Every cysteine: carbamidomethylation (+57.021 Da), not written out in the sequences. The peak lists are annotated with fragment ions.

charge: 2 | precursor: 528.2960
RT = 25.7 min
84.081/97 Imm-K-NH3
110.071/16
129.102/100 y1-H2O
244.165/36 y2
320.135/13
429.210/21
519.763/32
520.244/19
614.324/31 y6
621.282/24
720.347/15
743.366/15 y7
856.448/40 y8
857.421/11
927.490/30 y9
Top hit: KALEGGQQPK (very high, 99%)
Mods: none | Elemental formula: C45H78N14O15 | Monoisotopic mass: 1054.5771 Da | Error: +0.3 ppm | Matched intensity: 70% | Backbone bonds with an ion: 5 of 9 | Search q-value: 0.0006 | Protein match: Spermidine/putrescine import ATP-binding protein PotA (spuF, Q88CK1) | Residues: 10-19 | Organism: Pseudomonas putida | Neutral mass: 1054.577 Da

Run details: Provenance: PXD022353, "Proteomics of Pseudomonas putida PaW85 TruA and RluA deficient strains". The biological source of the sample is Pseudomonas putida KT2440. The peptides result from digestion with trypsin. Mass spectrometer used: LTQ Orbitrap XL.